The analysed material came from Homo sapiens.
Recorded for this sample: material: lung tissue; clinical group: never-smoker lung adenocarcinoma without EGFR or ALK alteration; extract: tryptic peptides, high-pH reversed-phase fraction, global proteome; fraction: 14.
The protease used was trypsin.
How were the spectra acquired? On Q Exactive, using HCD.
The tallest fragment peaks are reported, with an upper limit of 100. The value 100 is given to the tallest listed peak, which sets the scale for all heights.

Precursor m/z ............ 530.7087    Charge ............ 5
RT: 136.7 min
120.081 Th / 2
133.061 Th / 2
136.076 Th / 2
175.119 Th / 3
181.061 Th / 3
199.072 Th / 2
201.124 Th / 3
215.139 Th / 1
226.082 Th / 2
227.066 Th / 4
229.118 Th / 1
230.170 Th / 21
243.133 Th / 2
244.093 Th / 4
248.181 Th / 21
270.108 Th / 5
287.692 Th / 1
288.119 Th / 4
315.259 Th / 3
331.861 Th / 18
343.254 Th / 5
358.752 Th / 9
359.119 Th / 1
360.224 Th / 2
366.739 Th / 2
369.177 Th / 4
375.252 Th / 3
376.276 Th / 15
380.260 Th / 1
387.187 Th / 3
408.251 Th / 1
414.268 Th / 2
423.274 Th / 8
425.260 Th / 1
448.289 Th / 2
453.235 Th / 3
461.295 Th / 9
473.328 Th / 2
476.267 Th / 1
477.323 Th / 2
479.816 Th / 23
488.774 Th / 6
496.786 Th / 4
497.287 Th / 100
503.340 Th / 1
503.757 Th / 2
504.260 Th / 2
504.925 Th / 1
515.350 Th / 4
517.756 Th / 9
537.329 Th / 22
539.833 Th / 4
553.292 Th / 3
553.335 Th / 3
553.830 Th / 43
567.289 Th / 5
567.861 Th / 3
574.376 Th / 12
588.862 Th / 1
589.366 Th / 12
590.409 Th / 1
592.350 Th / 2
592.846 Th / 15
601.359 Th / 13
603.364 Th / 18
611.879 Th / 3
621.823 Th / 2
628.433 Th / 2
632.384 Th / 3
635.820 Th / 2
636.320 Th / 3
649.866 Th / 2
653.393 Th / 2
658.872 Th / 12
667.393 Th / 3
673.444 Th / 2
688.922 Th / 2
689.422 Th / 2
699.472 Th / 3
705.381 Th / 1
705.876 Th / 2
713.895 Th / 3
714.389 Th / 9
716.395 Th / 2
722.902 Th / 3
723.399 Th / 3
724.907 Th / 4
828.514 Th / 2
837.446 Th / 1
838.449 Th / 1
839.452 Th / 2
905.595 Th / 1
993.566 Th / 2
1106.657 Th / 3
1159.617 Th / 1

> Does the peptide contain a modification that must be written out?
Yes. What should be reported: a TMT 6/10/11-plex tag on the N-terminus and a TMT 6/10/11-plex tag on K18.

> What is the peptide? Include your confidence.
#1 (tmt)-IHLREDLVQDQDLEAIRK(tmt) | very strong

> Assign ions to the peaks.
497.287 → b(6)++
553.830 → b(7)++
479.816 → y(6)++
537.329 → y(7)++
230.170 → cleaved tag
331.861 → b(6)+++
603.364 → b(8)++
592.846 → y(8)-NH3++
376.276 → y(1)
601.359 → y(8)++
658.872 → y(9)++
358.752 → y(4)++
714.389 → y(10)-NH3++
423.274 → y(5)++
488.774 → b(6)-NH3++
343.254 → b(1)
515.350 → y(2)-NH3
244.093 → int. QD
724.907 → b(10)++
699.472 → y(4)-NH3
667.393 → b(9)++
723.399 → y(10)++ isotope
201.124 → int. DL-CO
713.895 → y(10)-H2O++
315.259 → a(1)
375.252 → b(4)++
722.902 → y(10)++
1106.657 → b(7)
628.433 → y(3)-NH3
243.133 → int. LE
414.268 → y(5)-H2O++
649.866 → y(9)-H2O++
993.566 → b(6)
716.395 → b(10)-NH3++
366.739 → b(4)-NH3++
592.350 → y(8)-H2O++
828.514 → y(5)-NH3
215.139 → int. LE-CO
229.118 → int. DL
359.119 → int. DQD
837.446 → b(12)-H2O++

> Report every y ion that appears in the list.
y1, y4, y5, y6, y7, y8, y9 and y10.

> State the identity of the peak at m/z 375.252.
m/z 375.252 is assigned as b(4)++, that is, the first 4 residues (IHLR), charge 2+.

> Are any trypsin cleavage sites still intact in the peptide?
Missed cleavage count: 2; located after R4 and R17.